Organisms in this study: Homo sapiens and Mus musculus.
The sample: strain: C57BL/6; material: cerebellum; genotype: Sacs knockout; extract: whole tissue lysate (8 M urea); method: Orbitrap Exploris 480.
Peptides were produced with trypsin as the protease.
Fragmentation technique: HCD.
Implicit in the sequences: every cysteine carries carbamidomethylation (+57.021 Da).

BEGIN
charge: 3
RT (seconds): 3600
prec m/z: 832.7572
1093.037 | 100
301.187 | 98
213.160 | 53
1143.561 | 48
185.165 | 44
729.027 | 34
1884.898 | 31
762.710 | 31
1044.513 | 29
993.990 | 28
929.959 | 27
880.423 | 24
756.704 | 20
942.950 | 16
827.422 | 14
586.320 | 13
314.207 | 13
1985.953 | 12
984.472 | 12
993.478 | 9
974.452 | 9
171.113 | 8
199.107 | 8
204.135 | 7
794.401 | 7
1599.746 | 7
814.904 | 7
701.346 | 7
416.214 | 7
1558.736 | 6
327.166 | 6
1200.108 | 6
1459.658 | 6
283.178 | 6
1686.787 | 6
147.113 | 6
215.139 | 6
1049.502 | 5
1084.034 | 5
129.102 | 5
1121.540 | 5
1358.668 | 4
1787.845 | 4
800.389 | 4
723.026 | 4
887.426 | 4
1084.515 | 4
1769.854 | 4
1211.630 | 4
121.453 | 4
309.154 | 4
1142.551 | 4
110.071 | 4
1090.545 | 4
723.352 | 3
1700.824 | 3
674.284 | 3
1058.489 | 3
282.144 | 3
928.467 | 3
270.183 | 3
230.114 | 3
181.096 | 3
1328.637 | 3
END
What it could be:
- VLTP[+15.9949]T[-18.0106]QVMNRPSSISWDGLDPGK [90%]
Chemical formula: C109H174N30O35S
Theoretical neutral mass: 2495.2479 Da
Protein: Phosphatidylethanolamine-binding protein 1 (Pebp1, P70296)
Residues: 40-62
Protein's organism: Mus musculus
Measured neutral mass: 2495.250 Da
Residues whose order the peaks leave open: V1-L2, P4-T5, N9-R10, P11-I14, G18-L19
Peak labels:
ion	m/z
y1-H2O	129.10
y1	147.11
int(GL)	171.11
a2	185.17
y2	204.14
b2	213.16
int(LT)	215.14
y3-H2O	283.18
y3	301.19
b3	314.21
y4	416.21
y6	586.32
y7	701.35
y15^2+	814.90
y16^2+	880.42
y8	887.43
y17^2+	929.96
y9	974.45
y18^2+	993.99
y21^2+	1142.55
y13	1358.67